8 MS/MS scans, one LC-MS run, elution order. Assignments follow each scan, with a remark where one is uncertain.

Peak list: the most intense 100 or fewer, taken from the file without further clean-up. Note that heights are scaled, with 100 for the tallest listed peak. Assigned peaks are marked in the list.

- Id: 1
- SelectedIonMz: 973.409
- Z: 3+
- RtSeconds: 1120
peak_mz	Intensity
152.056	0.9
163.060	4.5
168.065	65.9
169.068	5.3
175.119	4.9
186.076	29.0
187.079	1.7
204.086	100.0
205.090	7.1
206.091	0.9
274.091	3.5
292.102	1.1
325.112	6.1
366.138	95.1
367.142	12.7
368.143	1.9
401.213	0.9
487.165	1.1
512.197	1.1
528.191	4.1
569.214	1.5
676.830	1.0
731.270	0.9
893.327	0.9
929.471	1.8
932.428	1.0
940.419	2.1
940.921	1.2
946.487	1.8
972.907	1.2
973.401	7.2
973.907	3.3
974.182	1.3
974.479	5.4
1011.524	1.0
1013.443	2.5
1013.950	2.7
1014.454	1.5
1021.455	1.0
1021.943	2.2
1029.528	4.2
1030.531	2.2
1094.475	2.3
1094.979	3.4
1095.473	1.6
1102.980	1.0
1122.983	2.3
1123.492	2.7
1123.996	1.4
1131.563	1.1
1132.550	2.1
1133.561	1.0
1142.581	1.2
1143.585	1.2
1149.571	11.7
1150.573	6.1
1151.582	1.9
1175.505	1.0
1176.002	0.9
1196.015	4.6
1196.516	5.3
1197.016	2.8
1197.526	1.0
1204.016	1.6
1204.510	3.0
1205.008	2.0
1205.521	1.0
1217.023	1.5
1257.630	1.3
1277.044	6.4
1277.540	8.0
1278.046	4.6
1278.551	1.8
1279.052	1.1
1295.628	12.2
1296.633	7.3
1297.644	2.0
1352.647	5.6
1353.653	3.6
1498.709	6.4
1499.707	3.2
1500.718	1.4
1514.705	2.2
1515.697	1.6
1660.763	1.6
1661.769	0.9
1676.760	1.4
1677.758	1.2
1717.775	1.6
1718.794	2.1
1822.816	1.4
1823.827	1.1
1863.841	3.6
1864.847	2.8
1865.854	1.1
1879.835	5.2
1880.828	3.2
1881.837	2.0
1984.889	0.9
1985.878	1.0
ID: no confident match

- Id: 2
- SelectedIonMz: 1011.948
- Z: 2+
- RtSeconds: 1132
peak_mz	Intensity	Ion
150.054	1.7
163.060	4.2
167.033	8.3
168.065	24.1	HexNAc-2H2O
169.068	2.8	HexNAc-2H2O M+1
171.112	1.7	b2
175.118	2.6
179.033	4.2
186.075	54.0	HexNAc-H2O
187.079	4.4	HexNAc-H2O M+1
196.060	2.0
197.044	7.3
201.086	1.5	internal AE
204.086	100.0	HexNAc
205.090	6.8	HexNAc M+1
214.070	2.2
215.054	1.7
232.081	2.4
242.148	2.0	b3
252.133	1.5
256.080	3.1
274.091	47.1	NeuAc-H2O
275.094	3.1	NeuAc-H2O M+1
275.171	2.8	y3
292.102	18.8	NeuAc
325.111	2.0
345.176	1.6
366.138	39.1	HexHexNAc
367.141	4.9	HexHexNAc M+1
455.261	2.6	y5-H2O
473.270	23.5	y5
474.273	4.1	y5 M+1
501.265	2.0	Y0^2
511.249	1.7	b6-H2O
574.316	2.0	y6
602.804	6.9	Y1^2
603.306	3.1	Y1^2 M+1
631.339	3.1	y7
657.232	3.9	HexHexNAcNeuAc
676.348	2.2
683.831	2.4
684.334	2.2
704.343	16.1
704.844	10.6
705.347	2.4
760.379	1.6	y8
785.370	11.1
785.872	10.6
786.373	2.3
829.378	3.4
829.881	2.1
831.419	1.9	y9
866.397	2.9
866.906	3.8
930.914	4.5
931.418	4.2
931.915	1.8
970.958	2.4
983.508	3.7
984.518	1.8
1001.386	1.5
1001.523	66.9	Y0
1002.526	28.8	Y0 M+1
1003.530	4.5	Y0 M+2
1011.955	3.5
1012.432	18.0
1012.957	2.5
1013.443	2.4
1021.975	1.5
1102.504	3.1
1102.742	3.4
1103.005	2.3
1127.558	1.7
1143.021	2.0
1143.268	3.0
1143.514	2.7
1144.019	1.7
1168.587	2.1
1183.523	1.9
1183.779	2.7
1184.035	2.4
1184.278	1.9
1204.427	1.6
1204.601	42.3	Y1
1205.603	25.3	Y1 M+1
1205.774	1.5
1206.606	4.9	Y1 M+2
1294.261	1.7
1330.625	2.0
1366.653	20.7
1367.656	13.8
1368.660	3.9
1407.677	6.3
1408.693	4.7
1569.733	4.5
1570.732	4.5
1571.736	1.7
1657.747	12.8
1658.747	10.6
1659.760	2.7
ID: GLAEGTPTAGK, carrying O-linked sugar of composition HexNAc2Hex2NeuAc1 (+1021.360 Da) at an undetermined site
P(correct): 90%

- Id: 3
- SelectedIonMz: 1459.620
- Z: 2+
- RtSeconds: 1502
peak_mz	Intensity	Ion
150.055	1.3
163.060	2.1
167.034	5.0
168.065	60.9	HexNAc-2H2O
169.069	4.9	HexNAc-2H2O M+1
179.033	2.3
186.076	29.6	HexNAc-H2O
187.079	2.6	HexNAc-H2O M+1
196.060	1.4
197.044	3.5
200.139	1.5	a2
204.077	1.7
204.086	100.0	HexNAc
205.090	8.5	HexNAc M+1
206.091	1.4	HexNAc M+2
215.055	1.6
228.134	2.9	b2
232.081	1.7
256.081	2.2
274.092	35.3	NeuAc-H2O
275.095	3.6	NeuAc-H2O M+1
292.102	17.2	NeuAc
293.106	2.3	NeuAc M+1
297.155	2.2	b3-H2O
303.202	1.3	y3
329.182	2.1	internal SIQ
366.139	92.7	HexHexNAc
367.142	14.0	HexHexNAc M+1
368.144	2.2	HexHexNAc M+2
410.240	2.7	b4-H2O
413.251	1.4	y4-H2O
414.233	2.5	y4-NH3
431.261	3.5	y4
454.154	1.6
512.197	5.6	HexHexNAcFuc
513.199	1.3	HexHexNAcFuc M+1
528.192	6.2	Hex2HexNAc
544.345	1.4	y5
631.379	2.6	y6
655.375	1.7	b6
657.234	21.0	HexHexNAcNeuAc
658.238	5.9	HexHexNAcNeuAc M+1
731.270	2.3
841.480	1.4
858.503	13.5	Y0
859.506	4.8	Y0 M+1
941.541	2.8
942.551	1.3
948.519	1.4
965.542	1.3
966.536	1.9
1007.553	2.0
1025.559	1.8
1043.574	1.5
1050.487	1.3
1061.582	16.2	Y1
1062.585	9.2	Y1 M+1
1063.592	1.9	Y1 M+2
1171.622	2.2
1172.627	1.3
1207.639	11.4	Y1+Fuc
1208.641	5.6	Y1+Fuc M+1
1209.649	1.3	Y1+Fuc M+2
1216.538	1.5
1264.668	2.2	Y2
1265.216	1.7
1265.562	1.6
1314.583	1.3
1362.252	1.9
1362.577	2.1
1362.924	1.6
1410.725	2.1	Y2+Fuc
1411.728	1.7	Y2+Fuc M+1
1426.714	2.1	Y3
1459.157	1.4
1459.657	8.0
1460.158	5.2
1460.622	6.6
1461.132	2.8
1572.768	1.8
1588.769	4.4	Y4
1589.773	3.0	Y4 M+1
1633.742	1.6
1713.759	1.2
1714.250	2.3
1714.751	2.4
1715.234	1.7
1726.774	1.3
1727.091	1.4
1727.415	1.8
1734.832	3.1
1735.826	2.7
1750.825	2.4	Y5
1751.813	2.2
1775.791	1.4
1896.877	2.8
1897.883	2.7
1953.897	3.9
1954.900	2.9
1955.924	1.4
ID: N[+2059.7349]LSIQVGK
P(correct): 90%
Modifications: an N-glycan of composition HexNAc4Hex5Fuc1NeuAc1 on N1
Intensity explained: 81%
Stretches of unproven order: N1-L2, G7-K8

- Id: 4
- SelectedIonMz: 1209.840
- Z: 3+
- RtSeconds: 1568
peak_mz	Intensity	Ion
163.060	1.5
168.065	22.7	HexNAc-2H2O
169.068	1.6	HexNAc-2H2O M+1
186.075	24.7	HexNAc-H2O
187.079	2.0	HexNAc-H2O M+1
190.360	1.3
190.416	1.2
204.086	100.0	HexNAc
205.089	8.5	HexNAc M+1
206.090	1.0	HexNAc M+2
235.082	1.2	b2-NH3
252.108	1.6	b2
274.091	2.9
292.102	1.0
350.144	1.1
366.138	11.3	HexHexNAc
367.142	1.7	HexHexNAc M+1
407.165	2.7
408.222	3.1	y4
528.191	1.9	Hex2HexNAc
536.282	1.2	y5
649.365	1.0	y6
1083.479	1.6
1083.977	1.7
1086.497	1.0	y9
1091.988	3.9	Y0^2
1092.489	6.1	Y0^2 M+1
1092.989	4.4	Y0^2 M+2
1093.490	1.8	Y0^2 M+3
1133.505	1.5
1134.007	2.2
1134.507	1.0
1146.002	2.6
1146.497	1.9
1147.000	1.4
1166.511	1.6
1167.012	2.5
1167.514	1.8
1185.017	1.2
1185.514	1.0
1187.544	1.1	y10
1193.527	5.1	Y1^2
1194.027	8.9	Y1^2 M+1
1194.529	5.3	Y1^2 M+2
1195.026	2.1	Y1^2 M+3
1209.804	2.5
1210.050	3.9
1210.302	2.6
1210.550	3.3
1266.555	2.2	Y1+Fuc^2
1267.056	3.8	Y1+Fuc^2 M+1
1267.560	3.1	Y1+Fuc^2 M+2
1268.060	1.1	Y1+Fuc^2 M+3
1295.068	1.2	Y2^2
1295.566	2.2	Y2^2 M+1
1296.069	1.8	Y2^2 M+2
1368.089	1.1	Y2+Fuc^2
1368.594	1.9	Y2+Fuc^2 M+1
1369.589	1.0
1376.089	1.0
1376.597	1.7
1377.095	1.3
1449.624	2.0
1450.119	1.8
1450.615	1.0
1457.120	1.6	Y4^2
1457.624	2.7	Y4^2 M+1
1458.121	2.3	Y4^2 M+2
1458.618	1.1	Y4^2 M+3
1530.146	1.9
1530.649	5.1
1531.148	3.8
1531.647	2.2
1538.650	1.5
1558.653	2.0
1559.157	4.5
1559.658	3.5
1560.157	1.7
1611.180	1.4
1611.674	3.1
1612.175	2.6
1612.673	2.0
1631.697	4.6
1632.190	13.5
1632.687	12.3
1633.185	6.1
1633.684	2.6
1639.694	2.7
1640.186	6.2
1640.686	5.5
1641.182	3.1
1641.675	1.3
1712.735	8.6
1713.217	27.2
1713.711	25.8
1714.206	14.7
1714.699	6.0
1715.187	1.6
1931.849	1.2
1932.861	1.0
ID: NHTC[+57.0215]NLQQTC[+57.0215]YNLQGGFK plus an N-glycan near 1445 Da; its composition is open
P(correct): 90%

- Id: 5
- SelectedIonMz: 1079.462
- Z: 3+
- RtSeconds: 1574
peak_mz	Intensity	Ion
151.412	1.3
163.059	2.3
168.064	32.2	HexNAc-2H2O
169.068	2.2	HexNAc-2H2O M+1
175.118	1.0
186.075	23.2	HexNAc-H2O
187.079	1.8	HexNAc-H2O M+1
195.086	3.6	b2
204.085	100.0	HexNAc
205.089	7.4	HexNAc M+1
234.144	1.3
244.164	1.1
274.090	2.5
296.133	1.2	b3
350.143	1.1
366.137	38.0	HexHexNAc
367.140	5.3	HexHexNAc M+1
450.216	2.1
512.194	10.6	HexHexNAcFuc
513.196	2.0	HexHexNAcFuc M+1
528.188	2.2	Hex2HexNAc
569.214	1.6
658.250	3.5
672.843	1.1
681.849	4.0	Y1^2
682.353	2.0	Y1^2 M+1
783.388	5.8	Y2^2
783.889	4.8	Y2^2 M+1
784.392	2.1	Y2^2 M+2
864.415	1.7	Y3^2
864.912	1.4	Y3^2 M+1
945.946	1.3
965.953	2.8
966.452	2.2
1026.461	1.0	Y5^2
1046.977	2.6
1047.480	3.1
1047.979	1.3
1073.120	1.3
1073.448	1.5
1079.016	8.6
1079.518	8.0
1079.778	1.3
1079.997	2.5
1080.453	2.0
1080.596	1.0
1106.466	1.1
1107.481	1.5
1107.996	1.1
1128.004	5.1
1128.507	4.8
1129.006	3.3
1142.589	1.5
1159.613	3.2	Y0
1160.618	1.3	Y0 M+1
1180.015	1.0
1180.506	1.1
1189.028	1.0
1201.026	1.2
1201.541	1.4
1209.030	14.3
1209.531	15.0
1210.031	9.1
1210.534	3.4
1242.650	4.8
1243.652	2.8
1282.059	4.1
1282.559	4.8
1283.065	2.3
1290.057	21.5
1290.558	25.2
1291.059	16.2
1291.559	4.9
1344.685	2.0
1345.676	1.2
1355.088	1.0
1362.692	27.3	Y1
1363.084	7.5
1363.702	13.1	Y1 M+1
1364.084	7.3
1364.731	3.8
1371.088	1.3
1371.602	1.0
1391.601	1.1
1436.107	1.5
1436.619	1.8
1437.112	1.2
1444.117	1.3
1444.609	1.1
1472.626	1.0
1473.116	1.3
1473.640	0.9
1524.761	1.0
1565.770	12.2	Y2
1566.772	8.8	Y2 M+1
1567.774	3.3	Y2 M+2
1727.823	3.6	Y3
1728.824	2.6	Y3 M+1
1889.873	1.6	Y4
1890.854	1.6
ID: GHTLTLNFTR with an N-glycan of about 2077 Da, composition not settled
P(correct): 90%

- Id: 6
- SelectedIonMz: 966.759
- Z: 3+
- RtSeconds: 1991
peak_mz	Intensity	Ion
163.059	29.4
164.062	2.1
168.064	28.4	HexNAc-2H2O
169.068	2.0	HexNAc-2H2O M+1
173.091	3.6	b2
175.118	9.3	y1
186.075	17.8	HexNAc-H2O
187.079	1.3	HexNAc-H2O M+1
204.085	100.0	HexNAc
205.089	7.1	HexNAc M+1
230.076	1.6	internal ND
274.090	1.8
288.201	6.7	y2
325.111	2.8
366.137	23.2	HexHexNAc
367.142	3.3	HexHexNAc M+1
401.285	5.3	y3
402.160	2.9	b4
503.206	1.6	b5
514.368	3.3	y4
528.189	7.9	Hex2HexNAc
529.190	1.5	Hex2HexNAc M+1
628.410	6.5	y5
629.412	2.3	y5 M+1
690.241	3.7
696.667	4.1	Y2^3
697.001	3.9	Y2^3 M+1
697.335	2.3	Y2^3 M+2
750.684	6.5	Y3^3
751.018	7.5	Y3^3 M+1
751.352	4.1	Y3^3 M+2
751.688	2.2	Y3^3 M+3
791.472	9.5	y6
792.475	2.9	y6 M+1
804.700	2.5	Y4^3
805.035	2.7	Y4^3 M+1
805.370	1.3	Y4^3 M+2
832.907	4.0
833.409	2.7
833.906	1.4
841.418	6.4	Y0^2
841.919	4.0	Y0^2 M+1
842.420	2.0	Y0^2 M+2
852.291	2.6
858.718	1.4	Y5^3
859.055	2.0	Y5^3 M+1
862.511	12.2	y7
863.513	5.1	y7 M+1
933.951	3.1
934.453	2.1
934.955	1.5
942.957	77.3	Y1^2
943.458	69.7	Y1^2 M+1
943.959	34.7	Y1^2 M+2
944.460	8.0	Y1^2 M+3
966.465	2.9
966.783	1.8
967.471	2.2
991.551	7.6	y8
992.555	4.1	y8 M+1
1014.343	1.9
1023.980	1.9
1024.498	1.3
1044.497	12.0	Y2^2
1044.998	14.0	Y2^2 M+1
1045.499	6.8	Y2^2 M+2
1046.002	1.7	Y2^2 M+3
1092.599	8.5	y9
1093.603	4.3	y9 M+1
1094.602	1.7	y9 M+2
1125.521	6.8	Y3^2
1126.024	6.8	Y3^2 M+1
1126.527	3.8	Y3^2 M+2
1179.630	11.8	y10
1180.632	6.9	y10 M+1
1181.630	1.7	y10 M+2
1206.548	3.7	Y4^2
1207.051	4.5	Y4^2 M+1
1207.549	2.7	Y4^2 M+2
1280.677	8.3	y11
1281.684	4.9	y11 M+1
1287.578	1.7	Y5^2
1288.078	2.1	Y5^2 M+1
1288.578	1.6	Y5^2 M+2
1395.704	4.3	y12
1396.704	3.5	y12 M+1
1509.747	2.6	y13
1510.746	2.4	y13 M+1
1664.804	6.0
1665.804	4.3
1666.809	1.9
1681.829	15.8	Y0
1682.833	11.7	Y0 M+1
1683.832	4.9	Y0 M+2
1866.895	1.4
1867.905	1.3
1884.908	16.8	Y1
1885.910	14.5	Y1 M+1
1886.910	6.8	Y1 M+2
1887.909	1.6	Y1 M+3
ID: TAN[+1216.4229]DTSTEAYNLLLR
P(correct): 90%
Modifications: an N-glycan of composition HexNAc2Hex5 on N3
Intensity explained: 90%
Stretches of unproven order: T1-A2

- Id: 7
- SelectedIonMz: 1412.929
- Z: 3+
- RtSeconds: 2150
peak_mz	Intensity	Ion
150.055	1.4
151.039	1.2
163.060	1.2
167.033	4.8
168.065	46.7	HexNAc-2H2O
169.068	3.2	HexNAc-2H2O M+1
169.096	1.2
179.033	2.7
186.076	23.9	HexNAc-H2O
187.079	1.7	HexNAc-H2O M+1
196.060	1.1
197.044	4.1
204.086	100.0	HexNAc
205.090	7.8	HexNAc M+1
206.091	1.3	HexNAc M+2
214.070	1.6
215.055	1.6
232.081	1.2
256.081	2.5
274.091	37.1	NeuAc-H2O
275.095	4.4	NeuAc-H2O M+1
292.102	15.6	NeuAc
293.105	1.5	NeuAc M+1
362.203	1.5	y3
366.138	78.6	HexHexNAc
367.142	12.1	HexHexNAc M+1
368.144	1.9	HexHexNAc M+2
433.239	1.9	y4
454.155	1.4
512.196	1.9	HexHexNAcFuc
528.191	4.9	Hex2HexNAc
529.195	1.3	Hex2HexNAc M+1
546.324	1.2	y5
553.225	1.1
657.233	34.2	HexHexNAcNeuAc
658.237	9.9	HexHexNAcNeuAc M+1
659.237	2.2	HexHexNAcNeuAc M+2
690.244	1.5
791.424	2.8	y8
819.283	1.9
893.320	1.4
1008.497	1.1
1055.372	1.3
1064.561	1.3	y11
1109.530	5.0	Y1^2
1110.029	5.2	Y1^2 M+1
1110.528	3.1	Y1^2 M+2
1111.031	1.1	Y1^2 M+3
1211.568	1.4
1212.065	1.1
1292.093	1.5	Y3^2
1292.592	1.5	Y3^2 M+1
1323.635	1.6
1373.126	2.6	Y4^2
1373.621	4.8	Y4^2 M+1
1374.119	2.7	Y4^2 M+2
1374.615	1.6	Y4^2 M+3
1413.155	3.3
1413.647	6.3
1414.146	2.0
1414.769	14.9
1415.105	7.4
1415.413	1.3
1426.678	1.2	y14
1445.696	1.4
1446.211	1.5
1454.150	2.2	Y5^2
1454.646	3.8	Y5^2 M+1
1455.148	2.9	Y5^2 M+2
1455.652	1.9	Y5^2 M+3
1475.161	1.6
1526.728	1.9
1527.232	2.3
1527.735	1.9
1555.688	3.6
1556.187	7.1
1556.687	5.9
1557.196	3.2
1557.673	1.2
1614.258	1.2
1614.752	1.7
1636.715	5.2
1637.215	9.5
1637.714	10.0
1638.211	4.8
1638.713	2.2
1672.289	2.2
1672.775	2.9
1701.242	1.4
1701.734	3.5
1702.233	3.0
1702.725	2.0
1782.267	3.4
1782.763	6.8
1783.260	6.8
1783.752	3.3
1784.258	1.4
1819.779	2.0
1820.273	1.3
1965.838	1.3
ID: VIDFN[+2221.7878]C[+57.0215]TTSSVSSALANTK
P(correct): 90%
Modifications: an N-glycan of composition HexNAc4Hex6Fuc1NeuAc1 on N5 and carbamidomethylation on C6
Intensity explained: 71%
Stretches of unproven order: V1-N5, C6-T8, S9-V11, S12-A14, N17-K19

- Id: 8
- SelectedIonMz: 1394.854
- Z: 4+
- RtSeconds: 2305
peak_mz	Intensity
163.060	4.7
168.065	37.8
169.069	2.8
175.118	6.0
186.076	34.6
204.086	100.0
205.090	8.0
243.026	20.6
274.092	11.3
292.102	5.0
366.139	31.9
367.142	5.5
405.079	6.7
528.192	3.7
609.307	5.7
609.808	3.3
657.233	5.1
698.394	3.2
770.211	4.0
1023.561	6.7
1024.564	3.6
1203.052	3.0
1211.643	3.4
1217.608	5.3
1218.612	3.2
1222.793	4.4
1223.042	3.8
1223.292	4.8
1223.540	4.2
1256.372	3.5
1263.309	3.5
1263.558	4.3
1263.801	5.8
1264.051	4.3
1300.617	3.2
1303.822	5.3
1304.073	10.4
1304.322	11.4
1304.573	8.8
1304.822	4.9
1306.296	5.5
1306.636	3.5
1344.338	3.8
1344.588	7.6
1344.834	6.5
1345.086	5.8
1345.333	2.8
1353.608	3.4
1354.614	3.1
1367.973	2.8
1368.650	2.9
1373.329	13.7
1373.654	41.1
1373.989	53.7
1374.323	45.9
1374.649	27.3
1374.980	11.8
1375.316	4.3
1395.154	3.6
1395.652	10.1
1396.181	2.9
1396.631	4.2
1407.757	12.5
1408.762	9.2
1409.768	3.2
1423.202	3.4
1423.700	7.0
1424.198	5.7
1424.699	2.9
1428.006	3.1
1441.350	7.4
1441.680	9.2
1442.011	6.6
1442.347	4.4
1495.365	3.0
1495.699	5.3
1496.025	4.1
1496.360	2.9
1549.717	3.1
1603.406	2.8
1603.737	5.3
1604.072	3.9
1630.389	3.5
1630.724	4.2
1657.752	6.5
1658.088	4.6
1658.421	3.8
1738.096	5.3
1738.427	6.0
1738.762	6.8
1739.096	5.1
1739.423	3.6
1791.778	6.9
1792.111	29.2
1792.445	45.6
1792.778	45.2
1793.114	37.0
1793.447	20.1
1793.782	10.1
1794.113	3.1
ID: no confident match

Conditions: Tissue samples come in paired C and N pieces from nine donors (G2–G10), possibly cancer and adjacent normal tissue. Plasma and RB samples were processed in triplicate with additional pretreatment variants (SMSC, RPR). The enzyme used for digestion was trypsin. Fragmentation mode: HCD.